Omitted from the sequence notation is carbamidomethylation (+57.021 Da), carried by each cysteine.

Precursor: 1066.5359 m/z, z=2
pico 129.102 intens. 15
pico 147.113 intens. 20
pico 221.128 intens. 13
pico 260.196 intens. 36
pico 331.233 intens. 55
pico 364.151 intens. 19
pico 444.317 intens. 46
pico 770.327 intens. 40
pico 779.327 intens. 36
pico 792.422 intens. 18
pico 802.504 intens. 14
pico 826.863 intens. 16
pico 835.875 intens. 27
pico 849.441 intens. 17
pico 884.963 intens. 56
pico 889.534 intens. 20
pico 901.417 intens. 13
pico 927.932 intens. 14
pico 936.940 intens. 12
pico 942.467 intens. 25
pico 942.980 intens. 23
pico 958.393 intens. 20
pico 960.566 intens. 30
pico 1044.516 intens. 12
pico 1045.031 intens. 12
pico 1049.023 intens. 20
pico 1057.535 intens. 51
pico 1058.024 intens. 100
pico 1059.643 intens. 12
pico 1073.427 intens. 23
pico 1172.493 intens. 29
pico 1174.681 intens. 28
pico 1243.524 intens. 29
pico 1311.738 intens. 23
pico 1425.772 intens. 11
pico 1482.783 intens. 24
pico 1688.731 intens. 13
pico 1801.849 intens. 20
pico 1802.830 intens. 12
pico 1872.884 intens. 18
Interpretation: TFDANTGNHDVASGSTILALK
Confidence: confident
Close rivals: none in contention
Modifications: none; Bond coverage: 16 of 20; Neutral mass: 2131.057 Da; Residues whose order the peaks leave open: T1-F2, G14-I17
Ion assignments:
pico 129.102 intens. 15 (y1-H2O)
pico 147.113 intens. 20 (y1)
pico 221.128 intens. 13 (a2)
pico 260.196 intens. 36 (y2)
pico 331.233 intens. 55 (y3)
pico 364.151 intens. 19 (b3)
pico 444.317 intens. 46 (y4)
pico 770.327 intens. 40 (?)
pico 779.327 intens. 36 (b16-H2O 2+)
pico 792.422 intens. 18 (y16 2+)
pico 802.504 intens. 14 (y8)
pico 826.863 intens. 16 (?)
pico 835.875 intens. 27 (b17-H2O 2+)
pico 849.441 intens. 17 (y17 2+)
pico 884.963 intens. 56 (y18 2+)
pico 889.534 intens. 20 (y9)
pico 901.417 intens. 13 (b18 2+)
pico 927.932 intens. 14 (b19-H2O 2+)
pico 936.940 intens. 12 (b19 2+)
pico 942.467 intens. 25 (y19 2+)
pico 942.980 intens. 23 (?)
pico 958.393 intens. 20 (b9)
pico 960.566 intens. 30 (y10)
pico 1044.516 intens. 12 (?)
pico 1045.031 intens. 12 (?)
pico 1049.023 intens. 20 (?)
pico 1057.535 intens. 51 (precursor-H2O 2+)
pico 1058.024 intens. 100 (precursor-NH3 2+)
pico 1059.643 intens. 12 (y11)
pico 1073.427 intens. 23 (b10)
pico 1172.493 intens. 29 (b11)
pico 1174.681 intens. 28 (y12)
pico 1243.524 intens. 29 (b12)
pico 1311.738 intens. 23 (y13)
pico 1425.772 intens. 11 (y14)
pico 1482.783 intens. 24 (y15)
pico 1688.731 intens. 13 (b17)
pico 1801.849 intens. 20 (b18)
pico 1802.830 intens. 12 (?)
pico 1872.884 intens. 18 (b19)

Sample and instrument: The sample was taken from Homo sapiens. Digest: trypsin. MS2 fragmentation method: HCD.